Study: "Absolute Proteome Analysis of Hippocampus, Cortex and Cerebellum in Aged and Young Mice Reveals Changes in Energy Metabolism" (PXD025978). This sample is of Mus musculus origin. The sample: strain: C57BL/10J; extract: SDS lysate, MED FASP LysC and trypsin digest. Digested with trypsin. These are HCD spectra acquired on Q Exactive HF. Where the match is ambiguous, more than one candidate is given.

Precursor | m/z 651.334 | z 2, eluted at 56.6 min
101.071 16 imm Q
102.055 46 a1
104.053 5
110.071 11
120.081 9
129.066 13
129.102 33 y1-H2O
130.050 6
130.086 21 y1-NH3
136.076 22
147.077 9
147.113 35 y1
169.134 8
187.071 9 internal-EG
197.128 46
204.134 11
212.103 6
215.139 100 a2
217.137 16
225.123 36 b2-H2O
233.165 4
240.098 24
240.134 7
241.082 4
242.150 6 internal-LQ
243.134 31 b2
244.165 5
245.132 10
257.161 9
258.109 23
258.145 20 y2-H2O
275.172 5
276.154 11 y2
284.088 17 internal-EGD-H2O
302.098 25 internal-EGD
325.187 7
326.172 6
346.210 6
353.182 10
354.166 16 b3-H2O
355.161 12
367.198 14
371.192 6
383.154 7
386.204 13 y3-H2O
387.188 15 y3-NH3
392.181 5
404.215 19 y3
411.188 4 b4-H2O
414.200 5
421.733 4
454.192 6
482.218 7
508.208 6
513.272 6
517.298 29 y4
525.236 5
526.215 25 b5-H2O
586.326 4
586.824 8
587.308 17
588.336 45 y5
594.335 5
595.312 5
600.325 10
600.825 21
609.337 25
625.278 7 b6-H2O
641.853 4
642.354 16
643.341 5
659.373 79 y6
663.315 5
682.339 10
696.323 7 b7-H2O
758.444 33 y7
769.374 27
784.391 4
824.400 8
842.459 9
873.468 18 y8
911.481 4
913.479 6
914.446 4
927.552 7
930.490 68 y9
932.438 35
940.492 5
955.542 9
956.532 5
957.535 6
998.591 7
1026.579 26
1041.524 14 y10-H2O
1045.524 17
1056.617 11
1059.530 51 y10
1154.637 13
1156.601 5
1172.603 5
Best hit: ELEGDVAALQEK
Reliability: 0.99
Modified residues: none
Theoretical neutral mass: 1300.6511 Da
Share of listed intensity explained: 54%
Species: Mus musculus
Stretches of unproven order: E1-L2
Probably mixed in: EQIYSSLDYGK, 2+, precursor 651.82. Ions: y2 204.134, b2 258.109, y3 367.198, b3 371.192, y5 595.312, y6 682.339, y7 769.374, y8 932.438, y9 1045.524